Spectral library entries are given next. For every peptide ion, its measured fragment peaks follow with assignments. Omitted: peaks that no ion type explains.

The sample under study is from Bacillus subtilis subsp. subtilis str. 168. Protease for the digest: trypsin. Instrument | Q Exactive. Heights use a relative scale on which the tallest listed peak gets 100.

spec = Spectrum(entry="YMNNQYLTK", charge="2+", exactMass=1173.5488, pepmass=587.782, peak_list=[(101.071,7,"Imm-Q"),(129.102,29,"y1-H2O"),(136.076,75,"Imm-Y"),(248.161,22,"y2"),(267.116,100,"a2"),(295.112,18,"b2"),(361.244,9,"y3"),(524.312,15,"y4"),(766.412,16,"y6"),(863.428,10,"y7-NH3"),(880.454,92,"y7"),(1011.493,27,"y8")])
Confidence: 99%